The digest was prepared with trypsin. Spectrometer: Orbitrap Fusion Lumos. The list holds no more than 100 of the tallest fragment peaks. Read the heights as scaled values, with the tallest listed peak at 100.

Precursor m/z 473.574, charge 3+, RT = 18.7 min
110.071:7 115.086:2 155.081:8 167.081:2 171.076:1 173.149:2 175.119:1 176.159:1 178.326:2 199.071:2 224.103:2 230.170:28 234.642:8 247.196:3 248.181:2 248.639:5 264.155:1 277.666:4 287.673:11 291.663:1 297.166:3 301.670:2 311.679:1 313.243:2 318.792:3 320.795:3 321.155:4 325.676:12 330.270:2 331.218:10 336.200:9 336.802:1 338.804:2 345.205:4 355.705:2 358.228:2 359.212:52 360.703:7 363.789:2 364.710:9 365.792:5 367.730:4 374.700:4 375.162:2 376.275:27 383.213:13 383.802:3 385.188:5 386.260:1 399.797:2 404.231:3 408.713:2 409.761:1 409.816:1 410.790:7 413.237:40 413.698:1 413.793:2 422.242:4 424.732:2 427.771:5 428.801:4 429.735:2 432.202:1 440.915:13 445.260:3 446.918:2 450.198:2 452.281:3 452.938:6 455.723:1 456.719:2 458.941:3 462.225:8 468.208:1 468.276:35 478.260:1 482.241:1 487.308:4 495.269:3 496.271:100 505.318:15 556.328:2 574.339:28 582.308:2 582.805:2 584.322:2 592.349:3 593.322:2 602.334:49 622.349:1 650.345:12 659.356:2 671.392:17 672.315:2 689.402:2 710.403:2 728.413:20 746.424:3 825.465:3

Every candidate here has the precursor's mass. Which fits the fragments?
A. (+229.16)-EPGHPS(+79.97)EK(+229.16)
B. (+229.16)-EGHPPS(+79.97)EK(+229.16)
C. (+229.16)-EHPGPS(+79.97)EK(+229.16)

(+229.16)-EHPGPS(+79.97)EK(+229.16), listed as C. Compare the matched b and y ions: 7 for A, 7 for B and 13 for C.

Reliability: 99%
Fragment assignments:
376.275 y(1)
505.318 y(2)
672.315 y(3)
385.188 y(4)++
413.698 y(5)++
462.225 y(6)++
359.212 b(1)
496.271 b(2)
248.639 b(2)++
593.322 b(3)
297.166 b(3)++
650.345 b(4)
325.676 b(4)++
487.308 y(2)-H2O
574.339 y(3)-H3PO4
287.673 y(3)-H3PO4++
671.392 y(4)-H3PO4
336.200 y(4)-H3PO4++
728.413 y(5)-H3PO4
364.710 y(5)-H3PO4++
825.465 y(6)-H3PO4
413.237 y(6)-H3PO4++
478.260 b(2)-H2O
408.713 b(6)-H3PO4++
331.218 a(1)
468.276 a(2)
622.349 a(4)
440.915 parent-H3PO4+++
155.081 int. PG
110.071 immonium H
230.170 intact tag